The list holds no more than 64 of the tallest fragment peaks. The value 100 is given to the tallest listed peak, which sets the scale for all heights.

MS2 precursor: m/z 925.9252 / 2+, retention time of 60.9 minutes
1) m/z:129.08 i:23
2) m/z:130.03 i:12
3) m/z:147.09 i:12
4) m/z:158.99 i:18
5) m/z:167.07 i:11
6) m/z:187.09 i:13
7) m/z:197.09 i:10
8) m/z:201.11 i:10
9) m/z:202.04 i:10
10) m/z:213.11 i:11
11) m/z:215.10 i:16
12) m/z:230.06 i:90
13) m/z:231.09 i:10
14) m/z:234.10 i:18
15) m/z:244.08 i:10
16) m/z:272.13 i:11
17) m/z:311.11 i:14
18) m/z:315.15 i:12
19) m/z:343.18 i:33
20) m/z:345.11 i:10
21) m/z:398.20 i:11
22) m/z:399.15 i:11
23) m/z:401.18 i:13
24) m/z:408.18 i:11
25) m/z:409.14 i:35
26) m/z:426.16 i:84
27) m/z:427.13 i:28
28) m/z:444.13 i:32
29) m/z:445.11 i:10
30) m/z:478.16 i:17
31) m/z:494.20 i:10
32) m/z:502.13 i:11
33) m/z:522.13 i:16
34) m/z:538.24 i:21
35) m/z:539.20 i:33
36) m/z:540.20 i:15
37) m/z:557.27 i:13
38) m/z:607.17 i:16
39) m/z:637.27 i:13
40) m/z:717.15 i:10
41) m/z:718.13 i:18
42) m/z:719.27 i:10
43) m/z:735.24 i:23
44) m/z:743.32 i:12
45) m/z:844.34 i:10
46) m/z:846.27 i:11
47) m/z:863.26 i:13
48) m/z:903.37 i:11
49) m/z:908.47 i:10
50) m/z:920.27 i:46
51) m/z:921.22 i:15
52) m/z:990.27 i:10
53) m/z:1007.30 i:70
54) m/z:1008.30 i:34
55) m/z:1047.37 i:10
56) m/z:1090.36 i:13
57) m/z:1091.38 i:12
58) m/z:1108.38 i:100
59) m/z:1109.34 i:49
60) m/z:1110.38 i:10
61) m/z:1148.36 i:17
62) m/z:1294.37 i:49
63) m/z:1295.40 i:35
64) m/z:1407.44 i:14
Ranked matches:
1. DNLTLWTSGQQEDESK 0.99
Molecular formula: C77H119N21O32
Bond coverage: 13 of 15
Taxon: Exaiptasia diaphana
Residues whose order the peaks leave open: D1-N2, D13-E14
Fragment annotation: y1+ 147.09, y2+ 234.10, y4+ 478.16, y5+ 607.17, y6+ 735.24, y7+ 863.26, y8+ 920.27, y9+ 1007.30, y10+ 1108.38, y11+ 1294.37, y12+ 1407.44, b2+ 230.06, b3+ 343.18, b4+ 444.13, b5+ 557.27, b6+ 743.32, b7+ 844.34, y1-H2O+ 129.08, y3-H2O+ 345.11, y6-NH3+ 718.13, y7-NH3+ 846.27, y10-H2O+ 1090.36, b2-NH3+ 213.11, b4-H2O+ 426.16, b5-H2O+ 539.20, a3+ 315.15, a8+ or y8-NH3+ 903.37, immonium W 158.99, b4+ 13C 445.11, y6-NH3+ 13C 719.27, y8+ 13C 921.22, y9+ 13C 1008.30, y10+ 13C 1109.34, y11+ 13C 1295.40

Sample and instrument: Origin (species): Exaiptasia diaphana. The sample: material: host tissue fraction (symbionts removed). Digestion enzyme: trypsin. Note that the data were acquired on Orbitrap Fusion Lumos with HCD fragmentation. Fragment m/z values are accurate only to about 0.5.